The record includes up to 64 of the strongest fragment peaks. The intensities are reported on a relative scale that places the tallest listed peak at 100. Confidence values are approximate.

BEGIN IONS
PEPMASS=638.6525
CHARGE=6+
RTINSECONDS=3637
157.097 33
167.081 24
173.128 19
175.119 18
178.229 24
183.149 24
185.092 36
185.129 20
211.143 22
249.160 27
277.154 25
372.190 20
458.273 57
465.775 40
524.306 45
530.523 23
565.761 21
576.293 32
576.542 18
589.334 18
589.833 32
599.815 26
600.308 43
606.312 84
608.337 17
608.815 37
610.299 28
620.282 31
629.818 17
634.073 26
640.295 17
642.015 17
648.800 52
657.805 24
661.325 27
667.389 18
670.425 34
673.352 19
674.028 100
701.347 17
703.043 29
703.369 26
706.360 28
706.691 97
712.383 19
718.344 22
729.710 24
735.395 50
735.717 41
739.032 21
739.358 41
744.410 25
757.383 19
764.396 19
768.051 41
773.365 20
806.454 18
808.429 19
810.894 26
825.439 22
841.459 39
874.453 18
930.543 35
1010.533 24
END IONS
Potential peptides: no confident match
Measured neutral mass: 3825.871 Da

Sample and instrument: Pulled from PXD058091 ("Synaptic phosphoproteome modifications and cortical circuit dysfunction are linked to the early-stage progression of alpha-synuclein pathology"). Organism: Mus musculus. Experimental condition: strain: C57; material: sensorimotor cortex homogenate; treatment: monomeric alpha-synuclein (control); time: 3 months post-injection; extract: phosphopeptide enrichment (PolyMAC). The protein sample was treated with trypsin for digestion. Precursors were fragmented using HCD; instrument: Orbitrap Fusion Lumos.